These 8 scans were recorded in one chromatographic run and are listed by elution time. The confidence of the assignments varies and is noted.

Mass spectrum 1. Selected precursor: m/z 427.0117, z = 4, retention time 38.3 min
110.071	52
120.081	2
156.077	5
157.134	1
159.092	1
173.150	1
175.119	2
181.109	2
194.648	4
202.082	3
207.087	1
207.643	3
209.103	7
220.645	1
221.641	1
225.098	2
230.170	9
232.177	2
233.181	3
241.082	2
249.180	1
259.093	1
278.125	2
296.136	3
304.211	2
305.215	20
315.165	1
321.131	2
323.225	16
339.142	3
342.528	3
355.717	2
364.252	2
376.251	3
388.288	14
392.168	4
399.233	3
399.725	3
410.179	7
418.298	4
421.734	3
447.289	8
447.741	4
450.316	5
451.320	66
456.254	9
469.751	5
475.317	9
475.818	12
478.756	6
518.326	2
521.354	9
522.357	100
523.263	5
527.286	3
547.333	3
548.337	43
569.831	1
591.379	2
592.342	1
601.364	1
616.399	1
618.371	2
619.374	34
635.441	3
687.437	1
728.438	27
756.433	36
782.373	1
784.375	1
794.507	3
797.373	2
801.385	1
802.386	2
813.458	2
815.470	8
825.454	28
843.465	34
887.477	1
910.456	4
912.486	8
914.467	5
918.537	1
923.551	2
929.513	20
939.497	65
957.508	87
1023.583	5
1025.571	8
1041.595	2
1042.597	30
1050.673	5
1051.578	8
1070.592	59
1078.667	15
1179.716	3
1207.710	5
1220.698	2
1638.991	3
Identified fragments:
  451.320 y1
  522.357 y2
  635.441 y3
  548.337 b2
  619.374 b3
  756.433 b4
  843.465 b5
  957.508 b6
  1070.592 b7
  592.342 b8++
  601.364 b3-H2O
  825.454 b5-H2O
  939.497 b6-H2O
  527.286 b7-NH3++
  591.379 a3
  728.438 a4
  815.470 a5
  929.513 a6
  1042.597 a7
  181.109 int(AH-CO)
  202.082 int(SN)
  207.087 int(HS-H2O)
  209.103 int(AH)
  225.098 int(HS)
  278.125 int(AHS-H2O)
  296.136 int(AHS)
  315.165 int(SNL)
  321.131 int(HSN-H2O)
  339.142 int(HSN)
  410.179 int(AHSN)
  110.071 imm(H)
  305.215 intact tag
Possible peptides:
1. K(+304.21)DAHSNLLAK(+304.21), probability 95%
Mods: a TMTpro tag on K1 and a TMTpro tag on K10
Matched intensity: 73%
Bond coverage: 8 of 9

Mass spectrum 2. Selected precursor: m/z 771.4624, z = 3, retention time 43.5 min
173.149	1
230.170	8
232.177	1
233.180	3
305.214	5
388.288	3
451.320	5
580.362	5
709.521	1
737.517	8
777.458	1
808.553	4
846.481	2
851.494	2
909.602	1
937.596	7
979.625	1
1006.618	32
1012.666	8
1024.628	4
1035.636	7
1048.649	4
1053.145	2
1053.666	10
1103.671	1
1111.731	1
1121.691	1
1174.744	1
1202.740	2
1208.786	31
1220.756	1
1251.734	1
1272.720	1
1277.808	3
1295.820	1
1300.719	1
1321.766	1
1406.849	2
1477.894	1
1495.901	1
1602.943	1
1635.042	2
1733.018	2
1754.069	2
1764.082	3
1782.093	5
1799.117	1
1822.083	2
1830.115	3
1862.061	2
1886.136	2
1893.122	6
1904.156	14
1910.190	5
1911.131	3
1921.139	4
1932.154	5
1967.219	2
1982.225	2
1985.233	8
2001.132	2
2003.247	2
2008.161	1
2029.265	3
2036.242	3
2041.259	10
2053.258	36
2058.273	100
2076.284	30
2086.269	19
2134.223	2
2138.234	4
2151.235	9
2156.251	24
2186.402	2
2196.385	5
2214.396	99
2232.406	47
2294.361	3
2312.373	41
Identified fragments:
  451.320 y1
  580.362 y2
  1012.666 y3
  1111.731 y4
  1208.786 y5
  737.517 b1
  808.553 b2
  937.596 b3
  1300.719 b6
  1733.018 b7
  1862.061 b8
  1277.808 y6-H3PO4
  1406.849 y7-H3PO4
  1477.894 y8-H3PO4
  1006.618 b4-H3PO4
  1103.671 b5-H3PO4
  1202.740 b6-H3PO4
  1635.042 b7-H3PO4
  1764.082 b8-H3PO4
  709.521 a1
  909.602 a3
  1272.720 a6
  2312.373 parent
  305.214 intact tag
Possible peptides:
1. (+304.21)-K(+304.21)AES(+79.97)PVK(+304.21)EK(+304.21), probability 98%
Mods: a TMTpro tag on the N-terminus, a TMTpro tag on K1, phosphorylation on S4, a TMTpro tag on K7 and a TMTpro tag on K9
Matched intensity: 24%
Bond coverage: 8 of 8

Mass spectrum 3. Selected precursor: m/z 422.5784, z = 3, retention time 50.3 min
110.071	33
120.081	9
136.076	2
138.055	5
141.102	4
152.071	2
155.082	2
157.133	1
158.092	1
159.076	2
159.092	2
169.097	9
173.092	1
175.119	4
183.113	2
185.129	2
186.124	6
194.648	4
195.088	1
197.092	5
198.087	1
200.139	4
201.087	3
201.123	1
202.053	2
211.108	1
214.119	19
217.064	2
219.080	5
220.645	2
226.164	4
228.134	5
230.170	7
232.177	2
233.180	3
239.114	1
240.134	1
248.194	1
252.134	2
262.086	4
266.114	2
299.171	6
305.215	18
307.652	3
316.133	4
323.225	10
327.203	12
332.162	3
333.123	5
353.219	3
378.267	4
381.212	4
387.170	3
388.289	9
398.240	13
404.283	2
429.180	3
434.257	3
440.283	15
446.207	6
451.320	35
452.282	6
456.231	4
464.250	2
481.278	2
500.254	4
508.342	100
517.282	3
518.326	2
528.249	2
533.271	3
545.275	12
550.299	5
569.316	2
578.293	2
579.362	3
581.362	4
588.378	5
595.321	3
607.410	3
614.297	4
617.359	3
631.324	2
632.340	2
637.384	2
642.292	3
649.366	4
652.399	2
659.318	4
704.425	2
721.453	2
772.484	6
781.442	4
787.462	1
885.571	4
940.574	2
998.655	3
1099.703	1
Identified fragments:
  451.320 y1
  226.164 y1++
  508.342 y2
  607.410 y3
  721.453 y4
  214.119 b2
  327.203 b3
  398.240 b4
  545.275 b5
  659.318 b6
  704.425 y4-NH3
  197.092 b2-NH3
  381.212 b4-NH3
  481.278 b5-CH4SO
  528.249 b5-NH3
  595.321 b6-CH4SO
  642.292 b6-NH3
  186.124 a2
  517.282 a5
  631.324 a6
  157.133 int(LA-CO)
  185.129 int(LA)
  200.139 int(NL-CO)
  219.080 int(AM(+15.99))
  228.134 int(NL)
  262.086 int(M(+15.99)N)
  299.171 int(NLA)
  332.162 int(LAM(+15.99))
  333.123 int(AM(+15.99)N)
  446.207 int(NLAM(+15.99))
  305.215 intact tag
Possible peptides:
1. VNLAM(+15.99)NVGK(+304.21), probability 99%
Mods: oxidation on M5 and a TMTpro tag on K9
Matched intensity: 54%
Bond coverage: 7 of 8

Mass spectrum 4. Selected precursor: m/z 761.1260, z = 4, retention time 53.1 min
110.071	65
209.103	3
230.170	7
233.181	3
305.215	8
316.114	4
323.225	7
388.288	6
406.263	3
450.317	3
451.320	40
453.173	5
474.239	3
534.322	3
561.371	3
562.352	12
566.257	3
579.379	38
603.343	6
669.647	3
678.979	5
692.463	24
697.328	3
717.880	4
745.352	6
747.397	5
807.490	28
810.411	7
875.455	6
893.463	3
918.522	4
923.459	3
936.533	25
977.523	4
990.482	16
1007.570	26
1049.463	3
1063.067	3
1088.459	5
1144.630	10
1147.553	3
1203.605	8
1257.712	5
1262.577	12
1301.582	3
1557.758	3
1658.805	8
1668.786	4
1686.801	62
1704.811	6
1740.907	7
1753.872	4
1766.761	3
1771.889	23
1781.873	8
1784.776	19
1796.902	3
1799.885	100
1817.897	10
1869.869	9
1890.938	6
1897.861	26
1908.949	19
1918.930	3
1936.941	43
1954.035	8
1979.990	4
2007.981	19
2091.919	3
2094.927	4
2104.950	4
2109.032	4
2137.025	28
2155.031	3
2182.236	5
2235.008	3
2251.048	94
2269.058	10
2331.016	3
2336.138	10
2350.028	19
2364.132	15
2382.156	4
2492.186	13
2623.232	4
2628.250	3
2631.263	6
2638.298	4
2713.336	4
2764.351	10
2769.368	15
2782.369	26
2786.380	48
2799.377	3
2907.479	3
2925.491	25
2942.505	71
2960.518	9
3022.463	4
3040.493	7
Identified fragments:
  451.320 y1
  579.379 y2
  692.463 y3
  807.490 y4
  936.533 y5
  1007.570 y6
  1144.630 y7
  1257.712 y8
  1740.907 y12
  1954.035 y14
  977.523 y14++
  406.263 b1
  534.322 b2
  1088.459 b7
  1301.582 b9
  1784.776 b13
  1897.861 b14
  678.979 b15+++
  2235.008 b17
  2350.028 b18
  561.371 y2-H2O
  562.352 y2-NH3
  918.522 y5-H2O
  603.343 b3-H3PO4
  747.397 b5-H3PO4
  875.455 b6-H3PO4
  990.482 b7-H3PO4
  1203.605 b9-H3PO4
  1557.758 b12-H3PO4
  1686.801 b13-H3PO4
  1766.761 b13-H2O
  1799.885 b14-H3PO4
  1936.941 b15-H3PO4
  2007.981 b16-H3PO4
  2137.025 b17-H3PO4
  1869.869 a14
  209.103 int(HA)
  316.114 int(AED)
  453.173 int(HAED)
  110.071 imm(H)
  305.215 intact tag
Possible peptides:
1. (+304.21)-TQS(+79.97)SGQDGRPQEELHAEDLQK(+304.21), probability 70%
2. (+304.21)-TQSS(+79.97)GQDGRPQEELHAEDLQK(+304.21), probability 30%

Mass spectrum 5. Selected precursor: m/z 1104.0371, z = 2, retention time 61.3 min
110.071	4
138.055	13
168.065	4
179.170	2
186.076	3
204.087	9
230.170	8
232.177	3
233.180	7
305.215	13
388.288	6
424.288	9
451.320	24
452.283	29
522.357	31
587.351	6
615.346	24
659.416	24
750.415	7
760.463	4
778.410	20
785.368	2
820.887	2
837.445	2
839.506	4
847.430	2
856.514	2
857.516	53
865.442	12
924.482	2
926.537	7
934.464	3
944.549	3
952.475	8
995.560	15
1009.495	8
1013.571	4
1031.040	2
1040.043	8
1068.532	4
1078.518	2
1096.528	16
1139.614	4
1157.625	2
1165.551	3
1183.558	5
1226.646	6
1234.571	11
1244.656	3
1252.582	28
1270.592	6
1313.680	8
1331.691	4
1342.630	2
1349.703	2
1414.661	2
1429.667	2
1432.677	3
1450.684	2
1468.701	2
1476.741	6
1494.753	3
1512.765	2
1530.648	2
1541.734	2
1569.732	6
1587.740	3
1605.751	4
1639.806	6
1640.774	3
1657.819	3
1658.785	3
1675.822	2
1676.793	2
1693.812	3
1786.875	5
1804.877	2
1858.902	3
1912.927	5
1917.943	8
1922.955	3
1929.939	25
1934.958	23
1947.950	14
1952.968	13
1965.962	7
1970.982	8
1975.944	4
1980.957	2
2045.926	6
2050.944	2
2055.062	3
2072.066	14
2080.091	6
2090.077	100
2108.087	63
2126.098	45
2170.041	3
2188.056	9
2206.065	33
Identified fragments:
  451.320 y1
  522.357 y2
  659.416 y3
  760.463 y4
  857.516 y5
  1342.630 y10
  1429.667 y11
  452.283 b1
  615.346 b2
  778.410 b3
  865.442 b4
  952.475 b5
  1009.495 b6
  1096.528 b7
  1183.558 b8
  839.506 y5-H2O
  926.537 y6-H3PO4
  1013.571 y7-H3PO4
  1157.625 y9-H3PO4
  1244.656 y10-H3PO4
  1331.691 y11-H3PO4
  1494.753 y12-H3PO4
  1657.819 y13-H3PO4
  847.430 b4-H2O
  934.464 b5-H2O
  1078.518 b7-H2O
  1165.551 b8-H2O
  1252.582 b9-H3PO4
  1450.684 b11-H3PO4
  1530.648 b11-H2O
  1587.740 b12-H3PO4
  1658.785 b13-H3PO4
  424.288 a1
  587.351 a2
  750.415 a3
  837.445 a4
  924.482 a5
  1068.532 a7
  110.071 imm(H)
  305.215 intact tag
Possible peptides:
1. (+304.21)-FYYSSGSSS(+79.97)PTHAK(+304.21), probability 98%
Mods: a TMTpro tag on the N-terminus, phosphorylation on S9 and a TMTpro tag on K14
Matched intensity: 40%
Bond coverage: 13 of 13

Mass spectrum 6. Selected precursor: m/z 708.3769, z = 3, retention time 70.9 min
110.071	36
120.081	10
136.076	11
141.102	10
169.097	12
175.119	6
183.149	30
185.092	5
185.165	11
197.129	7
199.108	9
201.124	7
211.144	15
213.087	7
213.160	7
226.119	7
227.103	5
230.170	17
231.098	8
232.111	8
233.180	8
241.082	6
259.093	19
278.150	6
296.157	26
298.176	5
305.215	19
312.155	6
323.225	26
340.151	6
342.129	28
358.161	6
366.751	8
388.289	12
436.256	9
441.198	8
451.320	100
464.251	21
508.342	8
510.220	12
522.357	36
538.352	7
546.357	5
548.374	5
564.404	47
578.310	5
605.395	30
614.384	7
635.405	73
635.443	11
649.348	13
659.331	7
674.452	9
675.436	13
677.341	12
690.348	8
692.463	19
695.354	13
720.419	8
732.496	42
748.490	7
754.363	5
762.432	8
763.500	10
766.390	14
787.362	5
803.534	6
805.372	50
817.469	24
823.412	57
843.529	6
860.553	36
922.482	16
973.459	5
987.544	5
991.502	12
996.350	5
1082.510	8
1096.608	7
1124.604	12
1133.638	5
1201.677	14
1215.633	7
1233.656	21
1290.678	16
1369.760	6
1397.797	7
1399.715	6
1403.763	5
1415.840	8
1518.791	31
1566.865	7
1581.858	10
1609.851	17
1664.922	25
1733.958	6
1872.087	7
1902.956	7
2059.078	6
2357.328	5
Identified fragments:
  451.320 y1
  564.404 y2
  692.463 y3
  763.500 y4
  860.553 y5
  1201.677 y8
  1369.760 y10
  1664.922 y13
  259.093 b2
  358.161 b3
  754.363 b7
  674.452 y3-H2O
  675.436 y3-NH3
  843.529 y5-NH3
  241.082 b2-H2O
  340.151 b3-H2O
  441.198 b4-H2O
  231.098 a2
  298.176 int(VTP)
  342.129 int(PED)
  464.251 int(PPTPA)
  510.220 int(PAPED)
  305.215 intact tag
Possible peptides:
1. EEVTPPTPAPEDPAQLK(+304.21), probability 99%
Mods: a TMTpro tag on K17
Matched intensity: 29%
Bond coverage: 10 of 16

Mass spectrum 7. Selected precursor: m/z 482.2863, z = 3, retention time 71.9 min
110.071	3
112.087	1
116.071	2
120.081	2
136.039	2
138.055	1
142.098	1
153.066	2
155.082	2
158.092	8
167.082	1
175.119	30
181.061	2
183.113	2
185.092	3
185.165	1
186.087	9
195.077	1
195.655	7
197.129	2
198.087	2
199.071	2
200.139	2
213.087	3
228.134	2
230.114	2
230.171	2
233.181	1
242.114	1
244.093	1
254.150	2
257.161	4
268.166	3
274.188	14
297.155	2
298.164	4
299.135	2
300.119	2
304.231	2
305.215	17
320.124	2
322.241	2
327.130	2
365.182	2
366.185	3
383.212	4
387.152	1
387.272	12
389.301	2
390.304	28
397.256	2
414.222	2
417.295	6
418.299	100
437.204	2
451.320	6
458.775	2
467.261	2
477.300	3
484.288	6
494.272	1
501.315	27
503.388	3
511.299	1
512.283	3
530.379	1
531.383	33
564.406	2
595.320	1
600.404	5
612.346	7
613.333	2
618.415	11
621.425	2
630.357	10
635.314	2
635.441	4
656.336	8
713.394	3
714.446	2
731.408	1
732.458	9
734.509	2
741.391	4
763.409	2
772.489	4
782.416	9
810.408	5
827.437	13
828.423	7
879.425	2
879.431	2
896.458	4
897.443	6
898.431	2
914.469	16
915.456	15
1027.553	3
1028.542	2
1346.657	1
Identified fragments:
  175.119 y1
  274.188 y2
  387.272 y3
  501.315 y4
  630.357 y5
  713.394 y6
  827.437 y7
  414.222 y7++
  914.469 y8
  1027.553 y9
  418.299 b1
  531.383 b2
  618.415 b3
  732.458 b4
  158.092 y1-NH3
  257.161 y2-NH3
  484.288 y4-NH3
  612.346 y5-H2O
  613.333 y5-NH3
  810.408 y7-NH3
  896.458 y8-H2O
  897.443 y8-NH3
  600.404 b3-H2O
  714.446 b4-H2O
  390.304 a1
  503.388 a2
  185.092 int(T(-18.01)E-CO)
  195.077 int(T(-18.01)E-H2O)
  198.087 int(NT(-18.01))
  200.139 int(NL-CO)
  213.087 int(T(-18.01)E)
  228.134 int(NL)
  244.093 int(EN)
  327.130 int(NT(-18.01)E)
  112.087 imm(R-NH3)
  305.215 intact tag
Possible peptides:
1. (+304.21)-IISNT(-18.01)ENLVR, probability 85%
2. (+304.21)-IISNTE(-18.01)NLVR, probability 5%
Mods: a TMTpro tag on the N-terminus and dehydration on T5
Matched intensity: 69%
Bond coverage: 9 of 9

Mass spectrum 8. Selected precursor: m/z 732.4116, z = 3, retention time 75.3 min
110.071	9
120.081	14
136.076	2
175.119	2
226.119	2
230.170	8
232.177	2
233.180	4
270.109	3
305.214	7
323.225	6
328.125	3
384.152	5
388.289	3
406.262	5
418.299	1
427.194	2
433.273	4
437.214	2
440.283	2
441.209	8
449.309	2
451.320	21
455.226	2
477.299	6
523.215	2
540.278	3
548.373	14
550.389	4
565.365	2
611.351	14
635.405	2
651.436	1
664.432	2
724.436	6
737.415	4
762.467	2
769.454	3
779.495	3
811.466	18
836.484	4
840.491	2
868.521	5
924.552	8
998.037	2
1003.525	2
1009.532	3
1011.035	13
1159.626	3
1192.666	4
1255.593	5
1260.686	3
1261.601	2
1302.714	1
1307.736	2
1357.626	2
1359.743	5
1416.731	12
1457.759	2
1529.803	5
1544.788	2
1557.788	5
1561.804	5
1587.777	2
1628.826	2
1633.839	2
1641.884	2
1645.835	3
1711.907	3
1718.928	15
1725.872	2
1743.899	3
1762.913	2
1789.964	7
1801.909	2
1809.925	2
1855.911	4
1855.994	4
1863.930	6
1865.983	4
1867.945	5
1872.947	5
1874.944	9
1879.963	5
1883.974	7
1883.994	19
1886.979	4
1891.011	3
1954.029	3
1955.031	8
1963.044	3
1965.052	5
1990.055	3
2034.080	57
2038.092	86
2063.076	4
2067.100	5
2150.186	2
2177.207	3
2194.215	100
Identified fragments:
  451.320 y1
  550.389 y2
  651.436 y3
  779.495 y4
  1159.626 y8
  1359.743 y10
  1718.928 y13
  1789.964 y14
  406.262 b1
  477.299 b2
  737.415 b4
  836.484 b5
  1416.731 b11
  1544.788 b12
  1645.835 b13
  762.467 y4-NH3
  449.309 a2
  136.076 imm(Y)
  305.214 intact tag
Possible peptides:
1. (+304.21)-TAPYVVTGSVDQTVK(+304.21) plus a sodium ion in place of a proton (+21.982 Da), site not determined, probability 90%

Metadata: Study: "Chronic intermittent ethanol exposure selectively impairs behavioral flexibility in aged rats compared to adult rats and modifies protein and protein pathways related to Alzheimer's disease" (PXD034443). Species: Rattus norvegicus. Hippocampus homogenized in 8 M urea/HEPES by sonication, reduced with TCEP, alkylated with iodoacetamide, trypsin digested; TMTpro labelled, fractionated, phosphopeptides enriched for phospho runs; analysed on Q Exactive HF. Enzyme used for proteolysis: trypsin. Spectrometer: Q Exactive HF.